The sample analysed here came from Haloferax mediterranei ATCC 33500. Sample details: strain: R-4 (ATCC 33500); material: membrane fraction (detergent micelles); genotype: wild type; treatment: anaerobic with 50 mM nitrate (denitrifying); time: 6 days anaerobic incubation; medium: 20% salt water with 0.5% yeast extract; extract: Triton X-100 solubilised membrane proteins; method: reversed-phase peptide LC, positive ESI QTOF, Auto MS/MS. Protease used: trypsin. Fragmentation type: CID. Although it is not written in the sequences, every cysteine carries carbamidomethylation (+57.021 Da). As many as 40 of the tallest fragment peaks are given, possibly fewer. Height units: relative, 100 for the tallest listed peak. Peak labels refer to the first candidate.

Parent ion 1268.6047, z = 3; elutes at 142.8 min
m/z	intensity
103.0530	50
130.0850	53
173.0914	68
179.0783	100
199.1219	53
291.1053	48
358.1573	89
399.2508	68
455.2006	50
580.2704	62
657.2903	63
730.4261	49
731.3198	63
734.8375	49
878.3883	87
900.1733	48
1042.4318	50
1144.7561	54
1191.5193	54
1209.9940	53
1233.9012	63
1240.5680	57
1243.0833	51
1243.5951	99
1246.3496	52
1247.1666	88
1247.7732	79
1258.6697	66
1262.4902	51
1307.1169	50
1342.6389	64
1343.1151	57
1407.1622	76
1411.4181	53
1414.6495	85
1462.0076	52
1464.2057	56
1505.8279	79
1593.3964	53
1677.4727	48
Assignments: 1243.0833: y24^2, 1307.1169: y25^2, 1342.6389: y26^2, 358.1573: b3, 878.3883: b7, 1191.5193: b10, 1407.1622: b26^2, 1240.5680: y11-NH3, 731.3198: b6-H2O, 1243.5951: y24^2+i
Matches:
1) LDEVYEELEAQGEAALEAAAEIMAEHGVDAETMLR (0.60)
2) other (0.40)